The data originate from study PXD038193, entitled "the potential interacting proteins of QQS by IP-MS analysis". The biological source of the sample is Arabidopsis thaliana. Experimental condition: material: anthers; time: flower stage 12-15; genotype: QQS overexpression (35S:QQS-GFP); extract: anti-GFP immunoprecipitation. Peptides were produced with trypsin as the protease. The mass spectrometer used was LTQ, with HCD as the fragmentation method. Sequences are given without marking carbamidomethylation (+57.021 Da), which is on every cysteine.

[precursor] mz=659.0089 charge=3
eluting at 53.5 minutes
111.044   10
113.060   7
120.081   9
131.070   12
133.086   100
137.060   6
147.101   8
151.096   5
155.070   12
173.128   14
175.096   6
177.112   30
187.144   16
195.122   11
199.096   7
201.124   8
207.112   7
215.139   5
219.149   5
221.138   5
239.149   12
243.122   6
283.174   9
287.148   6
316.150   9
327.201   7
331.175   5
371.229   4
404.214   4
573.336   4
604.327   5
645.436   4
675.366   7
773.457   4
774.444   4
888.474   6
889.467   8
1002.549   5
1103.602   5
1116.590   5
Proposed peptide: SFNSGPQAALLDVASIAADK
Confidence in the match: 0.90
Mods: none; Molecular formula: C86H139N23O30; Mass error: -0.5 ppm; Peptide ends: one end was not made by the enzyme; Order taken from the database: S1-L10, S15-I16, A17-K20
Interpreted peaks:
404.21: y4
604.33: y6
675.37: y7
774.44: y8
889.47: y9
1002.55: y10
316.15: y3-NH3
207.11: a2
120.08: immonium F